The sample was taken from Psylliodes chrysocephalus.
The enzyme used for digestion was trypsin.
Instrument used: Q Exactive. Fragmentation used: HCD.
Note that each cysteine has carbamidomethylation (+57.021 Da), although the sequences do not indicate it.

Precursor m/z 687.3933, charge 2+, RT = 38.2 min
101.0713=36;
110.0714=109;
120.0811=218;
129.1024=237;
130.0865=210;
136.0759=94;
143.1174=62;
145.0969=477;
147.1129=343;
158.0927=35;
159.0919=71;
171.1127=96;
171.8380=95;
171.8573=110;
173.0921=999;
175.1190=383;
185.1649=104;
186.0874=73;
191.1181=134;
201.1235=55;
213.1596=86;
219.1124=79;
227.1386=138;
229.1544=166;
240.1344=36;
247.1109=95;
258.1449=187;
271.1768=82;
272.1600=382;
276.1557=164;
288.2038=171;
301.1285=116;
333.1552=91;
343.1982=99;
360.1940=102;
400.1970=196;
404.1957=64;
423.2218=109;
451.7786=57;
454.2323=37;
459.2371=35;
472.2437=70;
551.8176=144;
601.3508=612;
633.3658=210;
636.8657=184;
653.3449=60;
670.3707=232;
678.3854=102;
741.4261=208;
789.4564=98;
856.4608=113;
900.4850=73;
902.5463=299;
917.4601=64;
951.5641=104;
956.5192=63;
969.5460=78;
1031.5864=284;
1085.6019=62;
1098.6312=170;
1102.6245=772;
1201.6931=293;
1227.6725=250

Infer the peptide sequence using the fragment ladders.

With m/z 687.3933 and charge 2+, the precursor has a neutral mass of 1372.772 Da.

The y series is read from the C-terminus and starts from water plus a proton (19.018):
y1 147.1129: +128.0951 = K
y2 276.1557: +129.0428 = E
y3 423.2218: +147.0661 = F
y5 633.3658: +210.1440 = perhaps L/I + P (order unknown)
y6 789.4564: +156.0906 = R
y7 902.5463: +113.0899 = L/I
y8 1031.5864: +129.0401 = E
y9 1102.6245: +71.0381 = A
y10 1201.6931: +99.0686 = V
Beyond the last y ion, up to the whole peptide (MH+): 172.09 = perhaps A + T (order unknown)

b series (read from the N-terminus; start 1.007, a proton):
b2 173.0921: +172.0848 = perhaps A + T (order unknown)
b3 272.1600: +99.0679 = V
b4 343.1982: +71.0382 = A
b5 472.2437: +129.0455 = E
b7 741.4261: +269.1824 = perhaps L/I + R (order unknown)
b9 951.5641: +210.1380 = perhaps L/I + P (order unknown)
b10 1098.6312: +147.0671 = F
b11 1227.6725: +129.0413 = E
Step from the last b ion to MH+ less water: 128.10 = K

Sequence with mass gaps: [172.0848]VAELR[210.1380]FEK. Each L may be isoleucine.

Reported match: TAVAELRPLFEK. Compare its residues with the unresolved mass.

172.0848 Da is TA, whose residues add up to 172.085.
210.1380 Da is PL, whose residues add up to 210.137.
Peptide mass: 1372.771 Da (calculated).

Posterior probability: 0.99
Peak assignments: 147.1129 y1 | 276.1557 y2 | 423.2218 y3 | 633.3658 y5 | 789.4564 y6 | 902.5463 y7 | 451.7786 y7^2 | 1031.5864 y8 | 1102.6245 y9 | 551.8176 y9^2 | 1201.6931 y10 | 601.3508 y10^2 | 636.8657 y11^2 | 173.0921 b2 | 272.1600 b3 | 343.1982 b4 | 472.2437 b5 | 741.4261 b7 | 951.5641 b9 | 1098.6312 b10 | 1227.6725 b11 | 129.1024 y1-H2O | 130.0865 y1-NH3 | 258.1449 y2-H2O | 1085.6019 y9-NH3 | 454.2323 b5-H2O | 145.0969 a2 | 678.3854 p-H2O^2 | 143.1174 internal-AV-CO | 171.1127 internal-AV | 120.0811 immonium F